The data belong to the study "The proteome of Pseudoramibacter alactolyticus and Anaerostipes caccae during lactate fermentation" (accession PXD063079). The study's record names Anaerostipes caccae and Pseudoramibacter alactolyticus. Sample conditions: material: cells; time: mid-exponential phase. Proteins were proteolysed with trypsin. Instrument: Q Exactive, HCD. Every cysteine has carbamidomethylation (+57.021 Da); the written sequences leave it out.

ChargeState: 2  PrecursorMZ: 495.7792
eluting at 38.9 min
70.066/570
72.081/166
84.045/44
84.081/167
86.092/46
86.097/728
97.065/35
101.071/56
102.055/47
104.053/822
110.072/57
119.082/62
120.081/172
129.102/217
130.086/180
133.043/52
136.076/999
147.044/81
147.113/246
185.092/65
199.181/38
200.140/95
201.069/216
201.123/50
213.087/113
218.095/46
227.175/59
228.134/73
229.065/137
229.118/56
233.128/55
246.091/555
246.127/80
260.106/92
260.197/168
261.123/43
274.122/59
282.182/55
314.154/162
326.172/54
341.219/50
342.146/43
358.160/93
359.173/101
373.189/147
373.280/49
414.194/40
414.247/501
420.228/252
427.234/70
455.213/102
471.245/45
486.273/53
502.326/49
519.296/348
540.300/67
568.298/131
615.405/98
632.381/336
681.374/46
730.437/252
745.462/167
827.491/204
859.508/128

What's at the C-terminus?
K (lysine).

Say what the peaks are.
mz,ion
147.11,y1
260.20,y2
373.28,y3
502.33,y4
615.41,y5
730.44,y6
827.49,y7
414.25,y7(2+)
261.12,b2
129.10,y1-18
130.09,y1-17
233.13,a2
326.17,int. PDI
358.16,int. DIE
455.21,int. PDIE
471.25,int. DIEL
568.30,int. PDIEL
70.07,imm. P
84.05,imm. E-18
84.08,imm. K-17
86.10,imm. L/I
102.06,imm. E
136.08,imm. Y

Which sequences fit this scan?
YPDIELLK
Certainty: 99%

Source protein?
ABC transporter, substrate-binding protein, family 3 (ANACAC_02902, B0MHE0, Anaerostipes caccae), residues 173 to 180.